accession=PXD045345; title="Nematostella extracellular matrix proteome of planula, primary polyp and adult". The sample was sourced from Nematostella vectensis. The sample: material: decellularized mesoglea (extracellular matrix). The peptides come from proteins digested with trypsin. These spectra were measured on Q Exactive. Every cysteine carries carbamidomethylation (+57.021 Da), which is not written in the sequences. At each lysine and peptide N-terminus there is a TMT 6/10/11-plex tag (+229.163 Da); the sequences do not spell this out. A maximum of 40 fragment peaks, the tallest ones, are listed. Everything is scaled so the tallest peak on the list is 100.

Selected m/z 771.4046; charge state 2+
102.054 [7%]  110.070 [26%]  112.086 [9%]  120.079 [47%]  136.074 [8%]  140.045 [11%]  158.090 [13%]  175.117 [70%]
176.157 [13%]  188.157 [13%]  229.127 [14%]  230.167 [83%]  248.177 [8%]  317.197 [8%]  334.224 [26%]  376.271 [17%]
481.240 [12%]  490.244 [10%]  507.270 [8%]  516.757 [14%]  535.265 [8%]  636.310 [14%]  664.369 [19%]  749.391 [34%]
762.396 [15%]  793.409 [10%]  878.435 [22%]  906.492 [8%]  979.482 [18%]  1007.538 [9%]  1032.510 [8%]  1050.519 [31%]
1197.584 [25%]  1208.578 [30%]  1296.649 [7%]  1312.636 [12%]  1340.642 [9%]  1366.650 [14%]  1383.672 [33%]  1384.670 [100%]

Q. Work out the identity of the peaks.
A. 102.054 [imm(E)] | 112.086 [imm(R-NH3)] | 120.079 [imm(F)] | 158.090 [y1-NH3] | 175.117 [y1] | 229.127 [y2-NH3] | 230.167 [cleaved tag] | 317.197 [b1] | 507.270 [a2] | 535.265 [b2] | 636.310 [b3] | 664.369 [y6] | 749.391 [b4] | 762.396 [precursor-H2O²⁺] | 793.409 [y7] | 878.435 [b5] | 906.492 [y8] | 979.482 [b6] | 1007.538 [y9] | 1032.510 [b7-H2O] | 1050.519 [b7] | 1197.584 [b8] | 1208.578 [y10-NH3] | 1296.649 [b9]

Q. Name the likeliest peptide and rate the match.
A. {"SW[+31.9898]TLETAFVAR": "90%"}

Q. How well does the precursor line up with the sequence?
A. theoretical_mz=771.4117; error=-9.2 ppm.

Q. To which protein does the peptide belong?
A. Peptidase M20 domain-containing protein 2 (NEMVEDRAFT_v1g132910, A7SUT4), residues 60 to 70.

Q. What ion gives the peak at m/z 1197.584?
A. m/z: 1197.584 | Ion: b8 | Description: the first 8 residues (SWTLETAF), charge 1+

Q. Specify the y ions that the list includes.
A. y1, y6, y7, y8 and y9.